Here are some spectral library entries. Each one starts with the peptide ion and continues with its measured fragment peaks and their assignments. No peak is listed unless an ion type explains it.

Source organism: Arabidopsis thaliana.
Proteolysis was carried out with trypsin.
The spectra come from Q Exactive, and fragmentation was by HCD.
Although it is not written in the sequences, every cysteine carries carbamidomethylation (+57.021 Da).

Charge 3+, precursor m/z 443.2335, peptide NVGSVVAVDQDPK
mz[129.102]=9 y1-H2O
mz[143.117]=12 internal VA-CO
mz[147.112]=8 y1
mz[171.112]=6 internal VA
mz[186.123]=40 a2
mz[214.118]=23 b2
mz[226.155]=12 y2-H2O
mz[244.092]=8 internal DQ
mz[244.126]=5 y4 2+
mz[244.165]=100 y2
mz[271.141]=6 b3
mz[340.161]=17 b4-H2O
mz[341.149]=3 b4-NH3
mz[343.196]=4 internal VGSV
mz[358.170]=7 b4
mz[359.117]=11 internal DQD
mz[359.191]=4 y3
mz[429.246]=3 a5
mz[439.230]=26 b5-H2O
mz[457.239]=8 b5
mz[458.187]=7 internal VDQD
mz[469.237]=3 y4-H2O
mz[470.226]=4 y4-NH3
mz[487.250]=15 y4
mz[539.283]=7 b6-NH3
mz[556.309]=3 b6
mz[602.276]=42 y5
mz[610.316]=8 b7-NH3
mz[701.344]=28 y6
mz[772.381]=31 y7
mz[871.444]=4 y8
Conf.: firm

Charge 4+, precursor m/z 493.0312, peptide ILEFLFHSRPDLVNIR
mz[120.081]=61 Imm-F
mz[175.118]=15 y1
mz[199.180]=49 a2
mz[215.138]=36 internal LE-CO
mz[227.174]=13 b2
mz[233.164]=13 internal FL-CO
mz[243.133]=38 internal LE
mz[249.123]=26 internal EF-CO
mz[259.107]=6 internal EF-H2O
mz[261.159]=6 internal FL
mz[277.117]=16 internal EF
mz[372.190]=6 internal LEF-H2O
mz[390.201]=19 internal LEF
mz[402.245]=7 y3
mz[402.893]=15 y10 3+
mz[451.916]=14 y11 3+
mz[489.608]=13 y12 3+
mz[501.314]=3 y4
mz[535.308]=37 y9 2+
mz[538.634]=21 y13 3+
mz[581.648]=11 y14 3+
mz[595.329]=8 y10-NH3 2+
mz[603.837]=71 y10 2+
mz[614.397]=24 y5
mz[619.343]=13 y15 3+
mz[668.857]=4 y11-NH3 2+
mz[677.371]=100 y11 2+
mz[733.912]=63 y12 2+
mz[798.936]=8 y13-NH3 2+
mz[807.447]=64 y13 2+
mz[826.477]=12 y7
mz[862.967]=4 y14-H2O 2+
mz[863.455]=4 y14-NH3 2+
mz[871.965]=20 y14 2+
Conf.: firm

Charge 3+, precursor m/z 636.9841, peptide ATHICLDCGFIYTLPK
mz[120.081]=85 Imm-F
mz[129.102]=22 y1-H2O
mz[130.086]=13 y1-NH3
mz[133.043]=17 Imm-C(cam)
mz[136.075]=100 Imm-Y
mz[147.113]=38 y1
mz[226.155]=11 y2-H2O
mz[244.165]=83 y2
mz[310.150]=21 b3
mz[357.249]=12 y3
mz[360.191]=13 internal IYT-H2O
mz[378.202]=10 internal IYT
mz[406.194]=15 b7 2+
mz[423.233]=15 b4
mz[458.298]=14 y4
mz[583.263]=19 b5
mz[621.360]=54 y5
mz[696.356]=11 b6
mz[734.443]=46 y6
mz[811.371]=18 b7
mz[881.514]=8 y7
mz[1028.425]=32 b9
mz[1175.490]=19 b10
Conf.: firm

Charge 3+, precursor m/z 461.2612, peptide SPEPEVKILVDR
mz[157.097]=46 a2
mz[175.119]=51 y1
mz[185.092]=37 b2
mz[199.107]=44 internal PE-CO
mz[199.180]=8 internal IL-CO
mz[209.091]=7 internal PE-H2O
mz[227.102]=72 internal PE
mz[227.175]=7 internal IL
mz[228.170]=9 internal VK
mz[290.146]=12 y2
mz[296.123]=8 b3-H2O
mz[314.134]=15 b3
mz[326.169]=21 internal PEV
mz[356.886]=5 y9 3+
mz[372.242]=10 y6 2+
mz[389.214]=38 y3
mz[421.776]=15 y7 2+
mz[432.250]=23 y11 3+
mz[453.194]=7 internal PEPE
mz[454.266]=9 internal PEVK
mz[477.290]=6 y8-H2O 2+
mz[502.298]=78 y4
mz[534.822]=100 y9 2+
mz[540.226]=5 b5
mz[552.261]=7 internal PEPEV
mz[590.340]=36 y10-H2O 2+
mz[599.350]=7 y10 2+
mz[615.381]=67 y5
mz[639.297]=7 b6
mz[743.474]=33 y6
mz[842.542]=25 y7
mz[971.580]=9 y8
mz[1068.642]=7 y9
Conf.: firm